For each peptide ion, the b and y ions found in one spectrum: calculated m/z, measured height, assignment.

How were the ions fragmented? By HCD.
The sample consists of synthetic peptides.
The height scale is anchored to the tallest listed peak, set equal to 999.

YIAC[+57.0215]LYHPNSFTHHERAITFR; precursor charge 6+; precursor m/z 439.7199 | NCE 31
175.119 195 y1
277.155 887 b2
322.187 30 y2
343.858 125 y8 3+
348.192 355 b3
382.232 94 y6 2+
389.544 173 y9 3+
423.227 232 y10 3+
423.235 232 y3
446.754 184 y7 2+
472.249 78 y11 3+
501.260 74 y12 3+
508.222 132 b4
515.283 732 y8 2+
539.274 105 y13 3+
571.625 999 y14 3+
583.812 486 y9 2+
607.356 73 y5
617.312 112 y15 3+
634.336 432 y10 2+
707.871 200 y11 2+
709.361 34 y17 3+
751.387 582 y12 2+
808.408 608 y13 2+
856.934 231 y14 2+

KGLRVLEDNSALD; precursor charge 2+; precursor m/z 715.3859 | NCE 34
134.045 49 y1
247.129 816 y2
318.166 34 y3
398.756 63 b7 2+
455.309 136 b4
456.269 295 b8 2+
513.291 605 b9 2+
554.377 106 b5
556.807 999 b10 2+
592.325 772 b11 2+
648.867 174 b12 2+
667.461 305 b6
796.504 350 b7
911.531 527 b8
1025.574 289 b9
1112.606 232 b10
1183.643 754 b11
1301.670 81 y12

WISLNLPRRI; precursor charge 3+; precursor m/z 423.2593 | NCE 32
132.102 13 y1
271.182 22 y4 2+
288.203 22 y2
300.171 9 b2
327.724 17 y5 2+
384.746 118 y6 2+
441.288 83 y7 2+
484.804 999 y8 2+
541.346 566 y9 2+
568.838 54 b9 2+
768.484 17 y6

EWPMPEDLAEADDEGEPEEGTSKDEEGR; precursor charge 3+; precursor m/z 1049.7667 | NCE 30
175.119 156 y1
232.140 195 y2
316.129 433 b2
361.183 131 y3
413.182 115 b3
489.728 91 y9 2+
490.226 278 y4
605.253 203 y5
667.297 758 y12 2+
733.348 118 y6
760.329 65 y14 2+
820.380 155 y7
824.850 103 y15 2+
882.364 118 y16 2+
921.427 90 y8
939.877 123 y17 2+
975.396 157 y18 2+
978.449 384 y9
1039.917 297 y19 2+
1075.436 276 y20 2+
1107.491 180 y10
1131.978 148 y21 2+
1189.491 182 y22 2+
1236.534 82 y11
1254.012 63 y23 2+
1302.539 772 y24 2+
1333.587 999 y12
1416.585 148 y26 2+
1462.629 72 y13
1519.651 207 y14
1648.693 161 y15
1763.720 78 y16

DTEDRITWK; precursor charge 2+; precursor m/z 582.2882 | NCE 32
147.113 999 y1
217.082 571 b2
309.130 12 b5 2+
333.192 623 y2
346.124 37 b3
352.216 128 y5 2+
365.672 10 b6 2+
409.730 232 y6 2+
416.196 51 b7 2+
434.240 222 y3
461.151 45 b4
474.251 171 y7 2+
524.775 996 y8 2+
547.324 56 y4
617.253 350 b5
703.425 167 y5
730.337 210 b6
818.452 225 y6
831.384 857 b7
947.495 368 y7
1017.464 409 b8
1048.542 14 y8

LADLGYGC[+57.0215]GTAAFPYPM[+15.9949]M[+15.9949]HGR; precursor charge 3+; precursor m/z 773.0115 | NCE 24
175.119 24 y1
185.128 298 b2
232.140 45 y2
300.155 999 b3
369.199 24 y3
380.665 263 y6 2+
413.239 145 b4
462.197 17 y7 2+
470.261 139 b5
510.723 502 y8 2+
516.235 18 y4
584.257 160 y9 2+
619.776 32 y10 2+
633.324 120 b6
655.294 47 y11 2+
663.270 19 y5
690.346 26 b7
705.818 31 y12 2+
734.329 124 y13 2+
760.323 351 y6
814.344 105 y14 2+
842.855 458 y15 2+
850.376 25 b8
907.398 17 b9
923.386 52 y7
924.387 244 y16 2+
952.897 638 y17 2+
1008.445 20 b10
1009.440 111 y18 2+
1020.439 513 y8
1066.953 194 y19 2+
1079.483 39 b11
1102.472 63 y20 2+
1150.520 93 b12
1167.507 101 y9
1238.545 43 y10
1297.588 46 b13
1309.582 22 y11

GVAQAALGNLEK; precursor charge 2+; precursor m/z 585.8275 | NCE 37
147.113 173 y1
157.097 817 b2
228.134 396 b3
276.155 213 y2
337.198 20 y6 2+
356.193 128 b4
389.239 227 y3
427.230 115 b5
498.267 25 b6
503.282 145 y4
560.304 872 y5
611.351 6 b7
668.373 12 b8
673.388 582 y6
744.425 753 y7
782.416 8 b9
815.462 999 y8
943.521 91 y9
1014.558 174 y10

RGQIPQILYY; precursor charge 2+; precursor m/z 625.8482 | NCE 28
182.081 139 y1
276.666 10 b5 2+
340.696 185 b6 2+
342.188 14 b3
345.145 576 y2
397.238 481 b7 2+
453.780 271 b8 2+
455.272 245 b4
458.229 31 y3
535.311 87 b9 2+
552.325 6 b5
571.313 9 y4
680.384 405 b6
793.468 679 b7
796.424 60 y6
906.552 999 b8
909.508 3 y7
1069.615 149 b9

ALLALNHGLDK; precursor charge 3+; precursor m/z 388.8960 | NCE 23
147.113 49 y1
185.128 296 b2
262.140 27 y2
285.156 10 y5 2+
298.213 40 b3
342.177 34 y6 2+
369.250 5 b4
375.224 8 y3
398.719 193 y7 2+
432.245 49 y4
434.238 535 y8 2+
490.780 999 y9 2+
547.322 61 y10 2+
569.304 52 y5
683.347 101 y6
796.431 114 y7
867.468 61 y8
980.552 2 y9

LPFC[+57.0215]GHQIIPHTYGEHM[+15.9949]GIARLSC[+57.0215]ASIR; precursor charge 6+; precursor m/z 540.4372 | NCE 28
175.119 257 y1
211.144 249 b2
420.695 515 b7 2+
477.237 290 b8 2+
496.591 158 y13 3+
517.282 267 y9 2+
522.263 242 b13 3+
533.779 63 b9 2+
558.612 114 y15 3+
573.824 106 y10 2+
582.305 121 b10 2+
602.335 999 y11 2+
606.303 354 y5
612.966 141 y16 3+
646.649 296 y17 3+
675.853 369 y12 2+
693.335 136 y6
701.358 181 b12 2+
724.686 666 y19 3+
744.382 168 y13 2+
762.381 209 y20 3+
811.397 62 b21 3+
811.401 62 b14 2+
837.414 231 y15 2+
840.382 291 b7
918.946 123 y16 2+
953.466 142 b8
969.470 173 y17 2+

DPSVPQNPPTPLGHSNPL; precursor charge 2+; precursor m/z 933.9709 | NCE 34
213.087 276 b2
229.155 551 y2
300.119 752 b3
343.198 50 y3
399.187 93 b4
468.251 39 y9 2+
565.304 54 y11 2+
567.289 100 y5
624.299 154 b6
624.310 154 y6
734.881 85 y14 2+
738.342 30 b7
834.447 405 y8
935.495 76 y9
1032.547 156 y10
1129.600 999 y11
1243.632 76 b12
1243.643 76 y12
1468.754 91 y14

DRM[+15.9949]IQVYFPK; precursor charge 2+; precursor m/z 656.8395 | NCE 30
147.113 92 y1
244.166 999 y2
272.135 13 b2
330.660 39 b5 2+
380.195 62 b6 2+
391.234 176 y3
419.171 5 b3
461.726 35 b7 2+
532.255 6 b4
535.260 8 b8 2+
554.297 48 y4
599.326 197 y9 2+
653.366 19 y5
660.313 57 b5
759.382 185 b6
781.424 14 y6
922.445 283 b7
1069.514 548 b8